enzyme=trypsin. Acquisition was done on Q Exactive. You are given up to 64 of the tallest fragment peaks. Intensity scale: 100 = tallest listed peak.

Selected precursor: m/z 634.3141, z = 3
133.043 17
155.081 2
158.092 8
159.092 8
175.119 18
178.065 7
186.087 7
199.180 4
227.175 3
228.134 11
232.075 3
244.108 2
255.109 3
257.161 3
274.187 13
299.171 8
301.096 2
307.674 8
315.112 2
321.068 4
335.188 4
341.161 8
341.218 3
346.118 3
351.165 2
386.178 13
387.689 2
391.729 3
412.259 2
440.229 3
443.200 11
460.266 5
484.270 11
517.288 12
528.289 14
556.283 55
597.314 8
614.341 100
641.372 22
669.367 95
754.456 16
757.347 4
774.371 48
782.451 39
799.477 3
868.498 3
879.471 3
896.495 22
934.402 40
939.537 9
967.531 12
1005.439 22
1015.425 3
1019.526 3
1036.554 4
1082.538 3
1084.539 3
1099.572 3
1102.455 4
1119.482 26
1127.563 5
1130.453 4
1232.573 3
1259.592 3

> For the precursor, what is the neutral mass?
Mass (neutral) 1899.920 Da, computed as (m/z − 1.00728) × 3.

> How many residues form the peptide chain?
The peptide is 16 residues long.

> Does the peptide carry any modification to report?
Yes, it carries carbamidomethylation on C10 and carbamidomethylation on C11.

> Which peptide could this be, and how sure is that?
RNDGILLNAC[Carbamidomethyl]C[Carbamidomethyl]PGWVR, probability 99%

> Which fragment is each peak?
{"614.341": "y5+", "669.367": "b6+", "556.283": "b5+", "774.371": "y6+", "934.402": "y7+", "782.451": "b7+", "1119.482": "y9+", "1005.439": "y8+", "896.495": "b8+", "641.372": "a6+", "175.119": "y1+", "133.043": "C(cam) immonium", "754.456": "a7+", "528.289": "a5+", "386.178": "b3+", "274.187": "y2+", "517.288": "y4+", "967.531": "b9+", "228.134": "int. LN", "443.200": "b4+", "484.270": "b9++", "939.537": "a9+", "307.674": "y5++", "341.161": "int. PGW", "159.092": "W immonium", "299.171": "int. LNA", "597.314": "y5-NH3+", "158.092": "y1-NH3+", "186.087": "int. NA", "460.266": "y3+", "1127.563": "b10+", "199.180": "int. IL-CO", "1102.455": "y9-NH3+", "321.068": "int. C[Carbamidomethyl]C[Carbamidomethyl]", "335.188": "b6++", "757.347": "y6-NH3+", "868.498": "a8+", "440.229": "int. PGWV", "341.218": "int. LLN", "227.175": "int. IL", "232.075": "int. AC[Carbamidomethyl]", "391.729": "b7++", "1232.573": "y10+", "257.161": "y2-NH3+", "346.118": "int. NAC[Carbamidomethyl]", "879.471": "b8-NH3+", "1099.572": "a10+", "155.081": "int. PG", "387.689": "y6++", "315.112": "int. C[Carbamidomethyl]PG", "244.108": "int. GW"}

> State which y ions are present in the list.
y1, y2, y3, y4, y5, y6, y7, y8, y9 and y10.